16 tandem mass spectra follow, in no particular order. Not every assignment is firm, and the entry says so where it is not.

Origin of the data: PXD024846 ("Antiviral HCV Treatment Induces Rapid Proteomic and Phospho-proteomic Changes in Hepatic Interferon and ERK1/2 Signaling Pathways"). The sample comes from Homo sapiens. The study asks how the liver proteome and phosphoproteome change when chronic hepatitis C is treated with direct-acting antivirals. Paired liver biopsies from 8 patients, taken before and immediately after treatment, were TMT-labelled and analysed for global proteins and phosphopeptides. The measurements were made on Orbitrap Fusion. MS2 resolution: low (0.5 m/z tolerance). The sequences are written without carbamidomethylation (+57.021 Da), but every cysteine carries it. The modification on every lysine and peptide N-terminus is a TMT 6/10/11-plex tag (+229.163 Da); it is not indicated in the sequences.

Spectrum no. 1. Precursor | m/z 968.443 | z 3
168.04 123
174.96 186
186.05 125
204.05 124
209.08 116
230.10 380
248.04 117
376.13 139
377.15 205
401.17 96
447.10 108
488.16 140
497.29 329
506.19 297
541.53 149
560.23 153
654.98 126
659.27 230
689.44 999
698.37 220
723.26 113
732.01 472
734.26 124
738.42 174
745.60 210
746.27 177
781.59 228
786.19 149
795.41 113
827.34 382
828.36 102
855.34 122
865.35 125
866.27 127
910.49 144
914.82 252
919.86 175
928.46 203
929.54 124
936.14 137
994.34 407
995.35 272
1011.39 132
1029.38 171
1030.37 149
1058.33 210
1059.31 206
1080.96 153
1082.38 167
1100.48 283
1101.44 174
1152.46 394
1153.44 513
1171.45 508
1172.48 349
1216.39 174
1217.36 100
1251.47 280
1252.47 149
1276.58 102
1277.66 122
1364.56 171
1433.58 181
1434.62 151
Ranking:
1) FFSSETTAAHS[Phospho]LVGTPYYM[Oxidation]SPER [0.95]
Modifications: phosphorylation on S11 and oxidation on M19
Calculated monoisotopic mass: 2902.3088 Da
Organism: Homo sapiens
Peaks accounted for:
174.96,y(1)
377.15,b(1)
401.17,y(3)
488.16,y(4)
506.19,b(2)-H2O
654.98,b(10)^2
689.44,b(11)-H3PO4^2
698.37,b(4)
738.42,b(11)^2
827.34,b(5)
828.36,b(5) iso1
928.46,b(6)
929.54,b(6) iso1
936.14,parent-H3PO4^3
1011.39,b(7)-H2O
1029.38,b(7)
1058.33,y(8)
1082.38,b(8)-H2O
1100.48,b(8)
1101.44,b(8) iso1
1153.44,b(9)-H2O
1171.45,b(9)
1172.48,b(9) iso1
1216.39,y(10)
1217.36,y(10) iso1

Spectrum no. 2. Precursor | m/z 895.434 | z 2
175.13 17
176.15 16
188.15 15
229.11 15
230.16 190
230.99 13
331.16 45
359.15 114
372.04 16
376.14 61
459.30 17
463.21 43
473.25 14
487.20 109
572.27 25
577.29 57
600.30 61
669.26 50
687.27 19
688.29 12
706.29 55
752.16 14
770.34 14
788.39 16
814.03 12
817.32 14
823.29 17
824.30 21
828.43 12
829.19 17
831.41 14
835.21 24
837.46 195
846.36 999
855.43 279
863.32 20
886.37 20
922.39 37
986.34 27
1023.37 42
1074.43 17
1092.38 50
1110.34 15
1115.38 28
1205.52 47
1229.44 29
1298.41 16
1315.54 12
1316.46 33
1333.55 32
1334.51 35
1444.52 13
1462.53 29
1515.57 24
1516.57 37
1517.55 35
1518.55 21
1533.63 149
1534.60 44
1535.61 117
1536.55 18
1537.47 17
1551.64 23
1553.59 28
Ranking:
1) EQLSTS[Phospho]EENSK [0.45]
2) EQLS[Phospho]TSEENSK [0.35]
3) EQLST[Phospho]SEENSK [0.15]
These differ only in where the modification sits.
Peaks accounted for for the first candidate:
331.16,a(1)
359.15,b(1)
376.14,y(1)
463.21,y(2)
487.20,b(2)
572.27,a(3)
577.29,y(3)
600.30,b(3)
669.26,b(4)-H2O
706.29,y(4)
770.34,b(5)-H2O
788.39,b(5)
846.36,parent-H3PO4^2
886.37,parent-H2O^2
986.34,b(7)-H3PO4
1092.38,y(8)-H3PO4
1115.38,b(8)-H3PO4
1205.52,y(9)-H3PO4
1229.44,b(9)-H3PO4
1316.46,b(10)-H3PO4
1333.55,y(10)-H3PO4

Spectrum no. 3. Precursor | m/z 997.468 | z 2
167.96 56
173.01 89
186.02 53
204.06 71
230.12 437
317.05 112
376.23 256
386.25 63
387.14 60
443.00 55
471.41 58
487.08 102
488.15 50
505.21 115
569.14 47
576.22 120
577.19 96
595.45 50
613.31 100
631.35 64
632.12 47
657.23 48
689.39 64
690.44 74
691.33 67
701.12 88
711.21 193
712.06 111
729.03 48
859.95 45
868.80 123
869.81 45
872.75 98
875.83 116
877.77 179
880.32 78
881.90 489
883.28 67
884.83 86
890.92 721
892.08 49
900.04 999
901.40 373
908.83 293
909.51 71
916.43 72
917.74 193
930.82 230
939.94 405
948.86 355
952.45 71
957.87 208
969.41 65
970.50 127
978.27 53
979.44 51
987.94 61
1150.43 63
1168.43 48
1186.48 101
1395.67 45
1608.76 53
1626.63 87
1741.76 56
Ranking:
1) SS[Phospho]TGSPTS[Phospho]PLNAEK [0.40]
2) SST[Phospho]GSPTS[Phospho]PLNAEK [0.15]
3) SS[Phospho]TGSPT[Phospho]SPLNAEK [0.15]
4) SST[Phospho]GSPT[Phospho]SPLNAEK [0.05]
5) anything else [0.25]
These differ only in where the modification sits.
Peaks accounted for for the first candidate:
317.05,b(1)
376.23,y(1)
386.25,b(2)-H3PO4
487.08,b(3)-H3PO4
505.21,y(2)
576.22,y(3)
631.35,b(5)-H3PO4
690.44,y(4)
701.12,a(5)
711.21,b(5)-H2O
712.06,b(5)-H2O iso1
948.86,parent-H3PO4^2
969.41,y(7)-H3PO4
1150.43,y(8)-H2O
1168.43,y(8)

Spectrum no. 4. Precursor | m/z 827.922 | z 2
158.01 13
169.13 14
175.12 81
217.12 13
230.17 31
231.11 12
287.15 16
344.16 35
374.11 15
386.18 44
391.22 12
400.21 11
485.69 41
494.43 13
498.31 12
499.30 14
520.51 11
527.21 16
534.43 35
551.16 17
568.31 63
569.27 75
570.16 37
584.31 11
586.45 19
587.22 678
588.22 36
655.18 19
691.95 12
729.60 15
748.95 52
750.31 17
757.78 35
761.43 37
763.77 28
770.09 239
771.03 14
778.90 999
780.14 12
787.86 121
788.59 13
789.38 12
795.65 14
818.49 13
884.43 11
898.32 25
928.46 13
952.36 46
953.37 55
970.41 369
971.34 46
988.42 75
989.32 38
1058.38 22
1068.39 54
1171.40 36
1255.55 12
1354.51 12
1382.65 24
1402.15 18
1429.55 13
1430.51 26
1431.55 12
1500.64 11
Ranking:
1) RLSS[Phospho]LSDPVSER [0.40]
2) RLSSLS[Phospho]DPVSER [0.35]
3) RLS[Phospho]SLSDPVSER [0.20]
These differ only in where the modification sits.
Organism: Homo sapiens
Peaks accounted for for the first candidate:
175.12,y(1)
386.18,b(1)
485.69,b(7)-H3PO4^2
534.43,b(8)-H3PO4^2
568.31,b(3)-H2O
587.22,y(5)
588.22,y(5) iso1
655.18,b(4)-H3PO4
778.90,parent-H3PO4^2
953.37,b(6)
970.41,b(7)-H3PO4
1058.38,y(10)-H3PO4
1068.39,b(7)
1171.40,y(11)-H3PO4
1382.65,b(11)-H3PO4

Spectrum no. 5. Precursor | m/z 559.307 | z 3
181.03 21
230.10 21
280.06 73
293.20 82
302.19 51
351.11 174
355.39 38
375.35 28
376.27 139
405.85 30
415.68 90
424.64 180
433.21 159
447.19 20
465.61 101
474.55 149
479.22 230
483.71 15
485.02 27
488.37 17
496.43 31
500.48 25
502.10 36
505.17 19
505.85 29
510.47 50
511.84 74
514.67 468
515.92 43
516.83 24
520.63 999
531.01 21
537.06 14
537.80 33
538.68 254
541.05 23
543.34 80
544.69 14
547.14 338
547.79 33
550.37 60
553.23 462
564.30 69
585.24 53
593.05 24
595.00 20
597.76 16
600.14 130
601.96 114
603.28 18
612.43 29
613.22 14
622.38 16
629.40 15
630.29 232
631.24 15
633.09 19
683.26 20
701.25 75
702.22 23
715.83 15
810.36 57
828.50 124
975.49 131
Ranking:
1) SLLSPTFTS[Phospho]GK [0.90]
2) SLLSPTFT[Phospho]SGK [0.10]
These differ only in where the modification sits.
Modifications: phosphorylation on S9
Calculated monoisotopic mass: 1674.8999 Da
Peaks accounted for for the first candidate:
302.19,y(4)-H3PO4^2
351.11,y(4)^2
376.27,y(1)
415.68,y(5)-H2O^2
424.64,y(5)^2
433.21,y(2)
479.22,b(7)-H2O^2
514.67,y(7)-H2O^2
538.68,b(8)^2
543.34,b(3)
553.23,parent-H2O^3
600.14,y(3)
601.96,b(10)-H3PO4^2
603.28,y(4)-H3PO4
630.29,b(4)
631.24,b(4) iso1
683.26,y(4)-H2O
701.25,y(4)
702.22,y(4) iso1
828.50,b(6)
975.49,b(7)

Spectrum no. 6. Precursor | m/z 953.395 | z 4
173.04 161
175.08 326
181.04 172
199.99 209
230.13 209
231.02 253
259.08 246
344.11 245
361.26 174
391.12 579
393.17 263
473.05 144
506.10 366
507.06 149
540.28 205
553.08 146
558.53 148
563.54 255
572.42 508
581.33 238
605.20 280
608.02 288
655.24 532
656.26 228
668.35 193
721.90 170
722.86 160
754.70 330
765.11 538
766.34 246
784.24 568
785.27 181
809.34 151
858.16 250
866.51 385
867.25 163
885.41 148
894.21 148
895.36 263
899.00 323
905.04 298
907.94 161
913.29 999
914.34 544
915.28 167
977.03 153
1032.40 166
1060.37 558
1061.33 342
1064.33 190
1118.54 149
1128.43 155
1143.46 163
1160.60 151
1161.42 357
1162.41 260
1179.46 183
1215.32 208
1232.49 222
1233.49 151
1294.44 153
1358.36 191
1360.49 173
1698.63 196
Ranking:
1) YFDEEFTAQM[Oxidation]ITIT[Phospho]PPDQDDSM[Oxidation]ECVDSER [0.80]
2) YFDEEFTAQM[Oxidation]IT[Phospho]ITPPDQDDSM[Oxidation]ECVDSER [0.20]
These differ only in where the modification sits.
Organism: Homo sapiens
Peaks accounted for for the first candidate:
175.08,y(1)
391.12,y(3)
393.17,b(1)
506.10,y(4)
507.06,y(4) iso1
540.28,b(2)
581.33,b(7)^2
605.20,y(5)
655.24,b(3)
656.26,b(3) iso1
765.11,y(6)
784.24,b(4)
785.27,b(4) iso1
894.21,y(7)
895.36,b(5)-H2O
913.29,b(5)
914.34,b(5) iso1
1032.40,a(6)
1060.37,b(6)
1061.33,b(6) iso1
1128.43,y(9)
1143.46,b(7)-H2O or y(19)-H2O^2
1161.42,b(7)
1162.41,b(7) iso1
1232.49,b(8)
1233.49,b(8) iso1
1358.36,y(11)
1360.49,b(9)
1698.63,y(14)

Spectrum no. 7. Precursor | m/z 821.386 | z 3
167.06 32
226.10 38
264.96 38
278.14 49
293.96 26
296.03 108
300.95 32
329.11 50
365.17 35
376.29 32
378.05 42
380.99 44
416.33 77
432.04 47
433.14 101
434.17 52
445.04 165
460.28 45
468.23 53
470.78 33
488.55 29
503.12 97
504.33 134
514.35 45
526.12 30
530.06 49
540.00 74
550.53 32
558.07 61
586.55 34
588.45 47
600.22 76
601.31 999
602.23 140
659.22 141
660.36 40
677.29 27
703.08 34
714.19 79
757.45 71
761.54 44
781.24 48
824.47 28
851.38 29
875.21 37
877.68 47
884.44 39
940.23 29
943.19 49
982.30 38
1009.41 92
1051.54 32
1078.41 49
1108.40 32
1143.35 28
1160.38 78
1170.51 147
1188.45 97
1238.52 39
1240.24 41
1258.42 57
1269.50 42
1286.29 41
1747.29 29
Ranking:
1) VSSSS[Phospho]PQSGCPS[Phospho]PTIPAGK [0.65]
2) VSSS[Phospho]SPQSGCPS[Phospho]PTIPAGK [0.10]
3) VSSSSPQS[Phospho]GCPS[Phospho]PTIPAGK [0.05]
4) VSSSS[Phospho]PQSGCPSPT[Phospho]IPAGK [0.05]
These differ only in where the modification sits.
Organism: Homo sapiens
Peaks accounted for for the first candidate:
296.03,b(4)^2
329.11,b(1)
376.29,y(1)
433.14,y(2)
503.12,b(3)
504.33,y(3)
601.31,y(4)
602.23,y(4) iso1
659.22,b(5)-H3PO4
660.36,b(5)-H3PO4 iso1
714.19,y(5)
824.47,b(13)^2
884.44,b(7)-H3PO4
982.30,b(7)
1078.41,y(9)-H3PO4
1108.40,b(9)-H2O
1188.45,b(10)-H3PO4
1238.52,y(10)-H3PO4
1286.29,b(10)

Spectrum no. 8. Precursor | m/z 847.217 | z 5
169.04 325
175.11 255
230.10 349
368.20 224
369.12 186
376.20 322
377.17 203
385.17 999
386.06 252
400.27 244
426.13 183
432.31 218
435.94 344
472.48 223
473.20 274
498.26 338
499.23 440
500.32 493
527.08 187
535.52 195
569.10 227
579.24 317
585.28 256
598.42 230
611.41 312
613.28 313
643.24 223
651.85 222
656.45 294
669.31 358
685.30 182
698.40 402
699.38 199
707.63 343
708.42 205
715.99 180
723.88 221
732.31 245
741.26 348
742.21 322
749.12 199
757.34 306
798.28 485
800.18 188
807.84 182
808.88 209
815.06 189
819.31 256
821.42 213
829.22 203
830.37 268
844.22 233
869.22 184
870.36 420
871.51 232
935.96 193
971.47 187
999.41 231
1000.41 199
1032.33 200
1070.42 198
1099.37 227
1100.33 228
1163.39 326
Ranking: unidentified

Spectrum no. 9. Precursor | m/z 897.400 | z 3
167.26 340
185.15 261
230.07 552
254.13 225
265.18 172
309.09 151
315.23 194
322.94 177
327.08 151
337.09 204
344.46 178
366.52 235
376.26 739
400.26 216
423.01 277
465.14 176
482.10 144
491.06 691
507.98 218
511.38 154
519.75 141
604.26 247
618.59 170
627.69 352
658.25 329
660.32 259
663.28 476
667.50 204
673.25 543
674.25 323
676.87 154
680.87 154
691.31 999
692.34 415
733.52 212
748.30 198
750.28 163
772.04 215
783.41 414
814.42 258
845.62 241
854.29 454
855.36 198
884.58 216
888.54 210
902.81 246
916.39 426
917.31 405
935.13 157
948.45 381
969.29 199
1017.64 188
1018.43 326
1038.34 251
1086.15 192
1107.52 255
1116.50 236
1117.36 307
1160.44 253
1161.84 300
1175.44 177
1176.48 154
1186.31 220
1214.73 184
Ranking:
1) LSSSSPGATVS[Phospho]PSSS[Phospho]DAEYDK [0.35]
2) LSSSSPGATVSPSS[Phospho]S[Phospho]DAEYDK [0.15]
3) LSSSSPGATVS[Phospho]PSS[Phospho]SDAEYDK [0.15]
4) LSSSSPGATVS[Phospho]PS[Phospho]SSDAEYDK [0.10]
5) anything else [0.25]
These differ only in where the modification sits.
Peaks accounted for for the first candidate:
315.23,a(1)
376.26,y(1)
491.06,y(2)
604.26,b(4)
673.25,b(5)-H2O
691.31,b(5)
692.34,b(5) iso1
783.41,y(4)
854.29,y(5)
855.36,y(5) iso1
902.81,y(15)-H3PO4^2
916.39,b(8)
969.29,y(6)
1017.64,b(9)
1038.34,y(7)-H3PO4 or y(18)-H3PO4^2
1116.50,b(10)

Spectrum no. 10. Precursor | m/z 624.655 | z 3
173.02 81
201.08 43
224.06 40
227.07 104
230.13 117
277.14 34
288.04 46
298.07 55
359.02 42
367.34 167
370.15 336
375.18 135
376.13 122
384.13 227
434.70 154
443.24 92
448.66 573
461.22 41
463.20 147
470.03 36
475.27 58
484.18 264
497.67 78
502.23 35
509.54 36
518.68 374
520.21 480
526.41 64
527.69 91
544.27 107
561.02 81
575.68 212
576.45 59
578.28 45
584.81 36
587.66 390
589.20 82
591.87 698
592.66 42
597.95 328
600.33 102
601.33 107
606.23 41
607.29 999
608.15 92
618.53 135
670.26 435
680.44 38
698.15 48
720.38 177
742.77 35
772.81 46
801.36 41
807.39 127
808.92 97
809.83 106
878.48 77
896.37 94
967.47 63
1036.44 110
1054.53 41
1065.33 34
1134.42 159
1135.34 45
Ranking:
1) GGVTGS[Phospho]PEASISGSK [0.99]
Modifications: phosphorylation on S6
Calculated monoisotopic mass: 1870.9443 Da
Organism: Homo sapiens
Peaks accounted for:
384.13,b(7)-H3PO4^2
443.24,b(3)
448.66,b(8)-H3PO4^2
463.20,y(2)
484.18,b(9)-H3PO4^2
497.67,b(8)^2
502.23,y(3)-H2O
520.21,y(3)
527.69,b(10)-H3PO4^2
544.27,b(4)
589.20,y(4)-H2O
591.87,parent-H3PO4^3
601.33,b(5)
607.29,y(4)
608.15,y(4) iso1
670.26,b(6)-H3PO4
720.38,y(5)
807.39,y(6)
878.48,y(7)
896.37,b(8)-H3PO4
967.47,b(9)-H3PO4
1054.53,b(10)-H3PO4
1065.33,b(9)
1134.42,b(10)-H2O
1135.34,b(10)-H2O iso1

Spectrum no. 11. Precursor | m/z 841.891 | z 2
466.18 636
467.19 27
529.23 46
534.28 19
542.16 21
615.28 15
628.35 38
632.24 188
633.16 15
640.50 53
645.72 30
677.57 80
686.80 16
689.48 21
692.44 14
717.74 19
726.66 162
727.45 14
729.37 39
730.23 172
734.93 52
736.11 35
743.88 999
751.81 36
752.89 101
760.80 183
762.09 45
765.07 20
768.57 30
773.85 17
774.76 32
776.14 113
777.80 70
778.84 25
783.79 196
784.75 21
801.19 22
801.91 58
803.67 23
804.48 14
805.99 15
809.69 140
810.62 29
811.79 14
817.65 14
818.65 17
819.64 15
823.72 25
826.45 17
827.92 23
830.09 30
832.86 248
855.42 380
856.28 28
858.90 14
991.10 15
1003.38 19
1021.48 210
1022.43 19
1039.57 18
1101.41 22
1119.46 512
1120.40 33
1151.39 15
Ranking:
1) LGEVTGS[Phospho]PS[Phospho]PPPR [0.90]
2) LGEVT[Phospho]GSPS[Phospho]PPPR [0.10]
These differ only in where the modification sits.
Modifications: phosphorylation on S7 and phosphorylation on S9
Calculated monoisotopic mass: 1681.7681 Da
Peaks accounted for for the first candidate:
466.18,y(4)
467.19,y(4) iso1
529.23,b(3)
628.35,b(4)
632.24,y(6)-H3PO4
729.37,b(5)
730.23,y(6)
832.86,parent-H2O^2
855.42,b(7)-H3PO4
1119.46,b(9)-H3PO4
1120.40,b(9)-H3PO4 iso1

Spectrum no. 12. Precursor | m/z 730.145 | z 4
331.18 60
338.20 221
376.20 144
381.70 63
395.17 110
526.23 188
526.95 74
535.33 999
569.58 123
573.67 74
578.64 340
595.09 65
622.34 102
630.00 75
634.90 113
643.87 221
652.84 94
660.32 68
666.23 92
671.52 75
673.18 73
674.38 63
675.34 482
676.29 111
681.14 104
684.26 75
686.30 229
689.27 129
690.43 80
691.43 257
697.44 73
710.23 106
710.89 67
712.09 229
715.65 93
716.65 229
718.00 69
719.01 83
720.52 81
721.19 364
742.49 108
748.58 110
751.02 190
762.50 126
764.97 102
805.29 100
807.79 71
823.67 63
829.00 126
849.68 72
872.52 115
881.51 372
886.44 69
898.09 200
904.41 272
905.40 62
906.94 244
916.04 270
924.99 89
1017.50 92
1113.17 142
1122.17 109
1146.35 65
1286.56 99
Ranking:
1) TPS[Phospho]PLVLEGTIEQSSPPLSPTTK [0.95]
Modifications: phosphorylation on S3
Calculated monoisotopic mass: 2916.5503 Da
Organism: Homo sapiens
Peaks accounted for:
331.18,b(1)
338.20,y(4)^2
376.20,y(1)
381.70,y(5)^2
535.33,y(8)^2
578.64,y(9)^2
595.09,b(3)
622.34,y(10)^2
660.32,b(11)-H3PO4^2
675.34,y(4)
676.29,y(4) iso1
686.30,y(11)^2
751.02,y(12)^2
762.50,y(5)
764.97,b(12)-H2O^2
805.29,b(5)
829.00,b(13)-H2O^2
872.52,b(14)-H2O^2
881.51,b(14)^2
904.41,b(6)
905.40,b(6) iso1
916.04,b(15)-H2O^2
924.99,b(15)^2 or b(16)-H3PO4^2
1017.50,b(7)
1113.17,b(19)-H2O^2
1122.17,b(19)^2
1286.56,b(10)-H2O

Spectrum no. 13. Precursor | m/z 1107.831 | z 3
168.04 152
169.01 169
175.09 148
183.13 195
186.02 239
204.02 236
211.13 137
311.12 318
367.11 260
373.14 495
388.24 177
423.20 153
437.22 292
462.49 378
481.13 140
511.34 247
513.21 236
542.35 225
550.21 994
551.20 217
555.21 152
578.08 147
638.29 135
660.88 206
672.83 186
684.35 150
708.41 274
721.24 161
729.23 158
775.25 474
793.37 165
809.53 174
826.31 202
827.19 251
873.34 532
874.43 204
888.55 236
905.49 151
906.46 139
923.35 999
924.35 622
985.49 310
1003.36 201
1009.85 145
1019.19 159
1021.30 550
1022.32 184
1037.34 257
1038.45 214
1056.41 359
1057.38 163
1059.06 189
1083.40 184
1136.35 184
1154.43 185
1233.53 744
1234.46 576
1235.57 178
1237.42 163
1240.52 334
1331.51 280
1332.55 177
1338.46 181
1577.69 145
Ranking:
1) HGGS[Phospho]PQPLATT[Phospho]PLSQEPVNPPSEAS[Phospho]PTR [0.80]
2) HGGS[Phospho]PQPLAT[Phospho]TPLSQEPVNPPSEAS[Phospho]PTR [0.10]
3) HGGS[Phospho]PQPLATTPLS[Phospho]QEPVNPPSEAS[Phospho]PTR [0.05]
These differ only in where the modification sits.
Organism: Homo sapiens
Peaks accounted for for the first candidate:
175.09,y(1)
367.11,b(1)
373.14,y(3)
388.24,b(6)-H3PO4^2
437.22,b(6)^2 or b(7)-H3PO4^2
462.49,y(8)^2 or y(9)-H3PO4^2
481.13,b(3)
511.34,y(9)^2
513.21,y(5)-H3PO4
542.35,b(8)^2
550.21,b(4)-H3PO4
551.20,b(4)-H3PO4 iso1
729.23,y(7)-H3PO4
775.25,b(6)-H3PO4 or b(13)-H3PO4^2
826.31,y(8)-H3PO4
827.19,y(7)
873.34,b(6)
874.43,b(6) iso1
923.35,y(9)-H3PO4
985.49,b(8)-H3PO4
1003.36,y(9)-H2O
1021.30,y(9)
1022.32,y(9) iso1
1037.34,y(10)-H3PO4
1038.45,y(10)-H3PO4 iso1
1056.41,b(9)-H3PO4
1057.38,b(9)-H3PO4 iso1
1083.40,b(8)
1154.43,b(9)
1233.53,y(12)-H3PO4
1234.46,y(11)
1235.57,y(11) iso1
1237.42,b(10)-H2O
1240.52,y(23)-H3PO4^2
1331.51,y(12)
1332.55,y(12) iso1
1577.69,y(15)-H3PO4

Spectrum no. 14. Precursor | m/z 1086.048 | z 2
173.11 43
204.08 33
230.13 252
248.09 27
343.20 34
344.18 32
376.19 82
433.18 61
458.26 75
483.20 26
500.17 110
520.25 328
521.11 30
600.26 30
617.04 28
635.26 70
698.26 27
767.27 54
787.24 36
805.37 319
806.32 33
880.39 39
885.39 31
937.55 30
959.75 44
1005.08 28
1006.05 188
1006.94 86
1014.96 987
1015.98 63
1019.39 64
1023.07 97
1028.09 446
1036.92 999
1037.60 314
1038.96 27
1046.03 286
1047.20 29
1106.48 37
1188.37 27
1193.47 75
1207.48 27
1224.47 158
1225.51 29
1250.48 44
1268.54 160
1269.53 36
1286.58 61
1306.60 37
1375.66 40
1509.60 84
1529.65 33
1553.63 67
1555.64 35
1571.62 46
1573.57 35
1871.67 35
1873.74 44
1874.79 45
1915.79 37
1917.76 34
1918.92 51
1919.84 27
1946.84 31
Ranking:
1) NRPTS[Phospho]ISWDGLDSGK [0.95]
Modifications: phosphorylation on S5
Calculated monoisotopic mass: 2170.0825 Da
Organism: Homo sapiens
Peaks accounted for:
376.19,y(1)
433.18,y(2)
483.20,b(2)-NH3
500.17,b(2)
520.25,y(3)
521.11,y(3) iso1
635.26,y(4)
698.26,b(4)
767.27,b(5)-H3PO4
805.37,y(6)
806.32,y(6) iso1
880.39,b(6)-H3PO4
1036.92,parent-H3PO4^2
1106.48,y(8)
1193.47,y(9)
1268.54,b(9)-H3PO4
1269.53,b(9)-H3PO4 iso1
1306.60,y(10)
1375.66,y(11)-H3PO4
1553.63,b(12)-H3PO4
1573.57,y(13)-H3PO4

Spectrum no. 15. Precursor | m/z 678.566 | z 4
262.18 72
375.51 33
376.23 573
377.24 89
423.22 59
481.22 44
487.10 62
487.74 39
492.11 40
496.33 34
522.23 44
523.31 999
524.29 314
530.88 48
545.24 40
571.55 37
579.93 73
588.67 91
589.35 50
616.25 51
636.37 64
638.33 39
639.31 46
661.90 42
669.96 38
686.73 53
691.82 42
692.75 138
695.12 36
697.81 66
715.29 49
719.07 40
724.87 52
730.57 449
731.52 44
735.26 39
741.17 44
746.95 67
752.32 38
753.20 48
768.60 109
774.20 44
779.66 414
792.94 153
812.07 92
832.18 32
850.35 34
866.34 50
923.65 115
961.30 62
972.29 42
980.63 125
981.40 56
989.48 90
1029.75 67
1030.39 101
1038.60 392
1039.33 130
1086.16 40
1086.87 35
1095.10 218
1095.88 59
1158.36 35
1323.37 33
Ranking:
1) GSGS[Phospho]SFEQSFNFNFDDLFK [0.35]
2) GSGSS[Phospho]FEQSFNFNFDDLFK [0.35]
3) GS[Phospho]GSSFEQSFNFNFDDLFK [0.30]
These differ only in where the modification sits.
Organism: Homo sapiens
Peaks accounted for for the first candidate:
262.18,y(2)^2
376.23,y(1)
377.24,y(1) iso1
523.31,y(2)
524.29,y(2) iso1
588.67,b(9)^2
636.37,y(3)
768.60,y(10)^2
792.94,b(12)^2
812.07,y(11)^2
832.18,b(6)
866.34,y(5)
923.65,b(14)^2
961.30,b(7)
980.63,b(15)^2
989.48,b(16)-H3PO4^2
1038.60,b(16)^2
1095.10,b(17)^2
1323.37,b(10)

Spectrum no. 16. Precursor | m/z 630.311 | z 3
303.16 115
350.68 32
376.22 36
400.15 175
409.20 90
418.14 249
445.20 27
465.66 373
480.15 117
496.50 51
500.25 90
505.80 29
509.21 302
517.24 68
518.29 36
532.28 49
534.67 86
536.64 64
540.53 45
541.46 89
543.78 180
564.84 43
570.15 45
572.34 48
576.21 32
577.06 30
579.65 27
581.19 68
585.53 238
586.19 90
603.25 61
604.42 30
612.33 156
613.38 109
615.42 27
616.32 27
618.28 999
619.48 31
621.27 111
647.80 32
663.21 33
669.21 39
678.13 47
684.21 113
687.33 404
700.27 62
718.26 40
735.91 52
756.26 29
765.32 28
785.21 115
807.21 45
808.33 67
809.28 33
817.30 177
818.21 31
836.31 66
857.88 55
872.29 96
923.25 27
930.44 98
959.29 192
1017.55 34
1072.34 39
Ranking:
1) SGSGISVISSTS[Phospho]VDQR [0.55]
2) SGSGISVISS[Phospho]TSVDQR [0.35]
3) SGSGISVISST[Phospho]SVDQR [0.10]
These differ only in where the modification sits.
Organism: Homo sapiens
Peaks accounted for for the first candidate:
303.16,y(2)
400.15,y(3)-H2O
409.20,b(7)^2
418.14,y(3)
465.66,b(8)^2
480.15,y(8)^2
509.21,b(9)^2
517.24,y(4)
536.64,y(9)^2
543.78,b(10)-H2O^2
586.19,y(5)-H3PO4 or y(10)^2
621.27,y(11)-NH3^2 or y(11)-H2O^2
684.21,y(5)
718.26,b(6)
785.21,y(6)
817.30,b(7)
818.21,b(7) iso1
857.88,b(15)^2
872.29,y(7)
930.44,b(8)
959.29,y(8)
1017.55,b(9)
1072.34,y(9)